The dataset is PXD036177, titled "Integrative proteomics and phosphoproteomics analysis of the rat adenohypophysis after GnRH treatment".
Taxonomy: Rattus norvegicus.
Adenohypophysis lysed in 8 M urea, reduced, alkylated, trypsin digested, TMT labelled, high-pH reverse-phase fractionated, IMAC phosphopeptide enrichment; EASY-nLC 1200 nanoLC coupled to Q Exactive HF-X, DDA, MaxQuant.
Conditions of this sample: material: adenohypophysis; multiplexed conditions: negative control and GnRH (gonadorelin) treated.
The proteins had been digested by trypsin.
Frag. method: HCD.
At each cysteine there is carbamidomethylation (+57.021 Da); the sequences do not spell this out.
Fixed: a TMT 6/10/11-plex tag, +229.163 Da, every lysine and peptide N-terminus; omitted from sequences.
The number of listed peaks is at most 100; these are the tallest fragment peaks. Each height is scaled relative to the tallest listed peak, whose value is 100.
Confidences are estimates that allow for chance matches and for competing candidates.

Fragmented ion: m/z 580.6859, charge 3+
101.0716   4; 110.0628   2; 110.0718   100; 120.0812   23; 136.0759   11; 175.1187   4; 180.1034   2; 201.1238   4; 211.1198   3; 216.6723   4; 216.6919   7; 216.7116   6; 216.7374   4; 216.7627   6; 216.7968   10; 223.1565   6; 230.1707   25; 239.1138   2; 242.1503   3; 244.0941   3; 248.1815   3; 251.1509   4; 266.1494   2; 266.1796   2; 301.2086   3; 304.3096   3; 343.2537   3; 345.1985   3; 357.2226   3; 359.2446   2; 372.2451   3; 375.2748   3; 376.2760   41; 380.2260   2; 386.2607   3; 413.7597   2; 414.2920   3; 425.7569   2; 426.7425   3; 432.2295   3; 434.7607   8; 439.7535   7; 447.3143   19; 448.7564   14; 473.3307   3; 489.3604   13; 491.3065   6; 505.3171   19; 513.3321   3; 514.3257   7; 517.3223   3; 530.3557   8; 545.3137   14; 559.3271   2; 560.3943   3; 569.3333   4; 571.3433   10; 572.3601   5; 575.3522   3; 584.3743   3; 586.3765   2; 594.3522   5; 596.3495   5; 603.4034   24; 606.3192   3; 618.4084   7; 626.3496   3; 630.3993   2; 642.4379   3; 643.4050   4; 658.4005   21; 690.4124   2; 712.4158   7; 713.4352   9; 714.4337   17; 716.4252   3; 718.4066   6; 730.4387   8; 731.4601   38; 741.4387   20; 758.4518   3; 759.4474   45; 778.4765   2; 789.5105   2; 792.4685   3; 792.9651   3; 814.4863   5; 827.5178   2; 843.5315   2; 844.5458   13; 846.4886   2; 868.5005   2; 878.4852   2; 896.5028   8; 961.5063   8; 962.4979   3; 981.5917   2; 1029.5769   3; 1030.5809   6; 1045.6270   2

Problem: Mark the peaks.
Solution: 376.2760 y1 +K, 489.3604 y2 +L, 603.4034 y3 +N, 731.4601 y4 +Q, 844.5458 y5 +I, 491.3065 y6^2 +H, 345.1985 b1 +D, 432.2295 b2 +S, 545.3137 b3 +L, 658.4005 b4 +L, 759.4474 b5 +T, 896.5028 b6 +H, 448.7564 b6^2, 569.3333 b8^2 +IQ, 626.3496 b9^2 +N, 586.3765 y3-NH3, 714.4337 y4-NH3, 827.5178 y5-NH3, 741.4387 b5-H2O, 439.7535 b6-H2O^2, 517.3223 a3, 630.3993 a4, 201.1238 internal SL, 211.1198 internal TH-CO, 223.1565 internal HI-CO, 239.1138 internal TH, 242.1503 internal IQ, 251.1509 internal HI, 101.0716 imm Q, 110.0718 imm H, 230.1707 cleaved tag

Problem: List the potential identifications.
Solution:
1. DSLLTHIQNLK | 0.99